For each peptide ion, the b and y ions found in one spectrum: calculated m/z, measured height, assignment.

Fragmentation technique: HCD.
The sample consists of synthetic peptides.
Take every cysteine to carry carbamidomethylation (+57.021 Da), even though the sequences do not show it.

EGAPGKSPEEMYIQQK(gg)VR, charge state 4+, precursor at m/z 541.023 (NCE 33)
175.119  23 y1,
187.071  22 b2,
258.108  8 b3,
274.187  34 y2,
350.201  2 y7^3,
386.725  7 y5^2,
443.267  10 y6^2,
491.727  3 b10^2,
516.325  47 y3,
524.799  7 y7^2,
557.248  4 b11^2,
590.319  3 y8^2,
629.968  3 b16^3,
635.328  4 y15^3,
644.384  94 y4,
759.351  5 b14^2,
767.888  3 y11^2,
772.442  100 y5,
811.404  3 y12^2,
853.405  4 b9,
885.526  32 y6,
982.448  6 b10,
1048.590  14 y7,
1113.488  6 b11

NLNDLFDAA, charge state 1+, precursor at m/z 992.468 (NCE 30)
161.092  5 y2,
228.134  72 b2,
342.177  15 b3,
457.204  100 b4,
570.288  27 b5,
717.357  6 b6

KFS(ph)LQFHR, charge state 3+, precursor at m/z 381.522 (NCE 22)
156.593  6 y2^2,
175.119  16 y1,
230.127  14 y3^2,
276.171  11 b2,
294.156  3 y4^2,
312.178  37 y2,
342.659  1 b5^2,
350.698  7 y5^2,
434.197  3 y6^2,
443.169  2 b3,
459.246  100 y3,
507.731  5 y7^2,
556.253  7 b4,
587.305  8 y4,
684.312  4 b5

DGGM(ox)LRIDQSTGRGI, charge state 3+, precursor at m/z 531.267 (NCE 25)
132.102  4 y1,
173.056  25 b2,
189.123  3 y2,
230.077  25 b3,
252.150  8 y5^2,
295.666  9 y6^2,
323.652  12 b6^2,
359.696  10 y7^2,
377.113  29 b4,
380.195  7 b7^2,
402.246  41 y4,
417.209  6 y8^2,
437.708  26 b8^2,
490.197  7 b5,
501.737  28 b9^2,
503.294  64 y5,
545.253  12 b10^2,
551.802  48 y10^2,
590.326  100 y6,
608.344  80 y11^2,
646.298  14 b6,
681.862  34 y12^2,
710.372  67 y13^2,
718.384  26 y7,
730.849  2 b14^2,
738.883  12 y14^2,
759.382  11 b7,
833.411  12 y8,
874.409  20 b8,
946.495  6 y9,
1002.467  8 b9,
1089.499  2 b10

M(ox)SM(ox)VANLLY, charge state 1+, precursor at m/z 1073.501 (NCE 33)
235.075  36 b2,
295.165  2 y2,
382.110  100 b3,
481.179  43 b4,
552.216  25 b5,
666.259  16 b6,
779.343  26 b7,
892.427  2 b8

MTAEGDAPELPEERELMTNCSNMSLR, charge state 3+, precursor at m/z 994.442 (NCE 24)
233.095  8 b2,
433.175  12 b4,
605.224  8 b6,
676.261  12 b7,
870.895  4 y14^2,
983.943  44 y16^2,
1015.440  8 b10,
1040.485  12 y17^2,
1153.532  100 y19^2,
1189.051  32 y20^2,
1246.564  12 y21^2,
1275.075  36 y22^2,
1339.596  16 y23^2,
1375.115  16 y24^2,
1425.639  8 y25^2

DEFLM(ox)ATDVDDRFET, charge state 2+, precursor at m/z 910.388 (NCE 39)
245.077  100 b2,
392.145  31 b3,
505.229  4 b4,
552.278  25 y4,
667.305  40 y5,
782.332  9 y6,
881.400  21 y7,
996.427  13 y8,
1097.475  11 y9,
1168.512  18 y10,
1315.547  2 y11

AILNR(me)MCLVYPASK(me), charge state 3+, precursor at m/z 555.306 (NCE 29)
161.128  1 y1,
185.128  10 b2,
208.629  3 y4^2,
248.160  3 y2,
290.160  2 y5^2,
319.198  2 y3,
416.250  20 y4,
437.225  2 b7^2,
493.767  1 b8^2,
579.314  18 y5,
626.831  2 y10^2,
678.382  9 y6,
683.852  19 y11^2,
713.413  2 b6,
740.394  100 y12^2,
791.466  4 y7,
796.936  2 y13^2,
873.443  5 b7,
986.527  5 b8,
1085.596  3 b9

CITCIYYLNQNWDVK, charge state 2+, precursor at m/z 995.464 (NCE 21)
147.113  19 y1,
246.181  16 y2,
274.122  35 b2,
361.208  28 y3,
375.170  38 b3,
535.200  27 b4,
547.287  14 y4,
648.284  48 b5,
661.330  21 y5,
789.389  16 y6,
808.382  2 y12^2,
811.348  32 b6,
858.906  16 y13^2,
903.432  71 y7,
974.411  22 b7,
1016.516  52 y8,
1087.495  21 b8,
1179.579  73 y9,
1201.538  4 b9,
1329.597  7 b10,
1342.643  100 y10,
1443.640  3 b11,
1455.727  18 y11,
1615.757  17 y12,
1629.719  4 b12,
1716.805  25 y13,
1744.746  3 b13,
1843.814  4 b14

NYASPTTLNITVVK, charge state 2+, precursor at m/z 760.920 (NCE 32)
147.113  7 y1,
246.181  10 y2,
278.114  95 b2,
345.250  5 y3,
349.151  69 b3,
436.183  12 b4,
446.297  15 y4,
543.332  17 y10^2,
559.381  7 y5,
586.848  2 y11^2,
673.424  15 y6,
786.508  10 y7,
887.556  15 y8,
988.604  13 y9,
1085.656  100 y10,
1172.688  50 y11,
1243.726  43 y12

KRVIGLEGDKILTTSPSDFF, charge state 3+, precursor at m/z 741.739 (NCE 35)
166.086  100 y1,
285.203  8 b2,
313.155  61 y2,
334.234  3 b6^2,
384.272  6 b3,
398.756  6 b7^2,
484.780  8 b9^2,
497.356  14 b4,
548.827  28 b10^2,
554.377  7 b5,
605.369  37 b11^2,
612.266  32 y5,
661.911  38 b12^2,
667.461  18 b6,
699.298  4 y6,
712.435  25 b13^2,
762.959  20 b14^2,
796.504  23 b7,
806.475  40 b15^2,
853.525  7 b8,
855.001  3 b16^2,
898.517  5 b17^2,
956.031  50 b18^2,
968.552  41 b9,
1029.565  4 b19^2,
1096.647  9 b10,
1209.731  7 b11,
1322.815  5 b12

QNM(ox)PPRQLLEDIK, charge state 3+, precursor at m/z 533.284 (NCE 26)
147.113  12 y1,
243.109  4 b2,
260.197  49 y2,
390.144  3 b3,
491.250  1 b8^2,
504.266  3 y4,
507.801  3 y8^2,
547.792  3 b9^2,
556.327  14 y9^2,
604.854  100 y10^2,
617.350  7 y5,
669.827  5 b11^2,
678.371  13 y11^2,
730.435  1 y6,
735.393  10 y12^2

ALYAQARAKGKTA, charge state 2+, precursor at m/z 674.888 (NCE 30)
185.128  24 b2,
191.103  8 y2,
319.198  12 y3,
348.192  26 b3,
376.219  14 y4,
419.229  7 b4,
501.296  14 y10^2,
515.793  9 b10^2,
579.841  100 b11^2,
582.828  63 y11^2,
630.365  29 b12^2,
639.370  36 y12^2,
802.489  12 y8,
930.548  20 y9,
973.558  32 b9,
1001.585  30 y10,
1030.579  13 b10,
1164.648  20 y11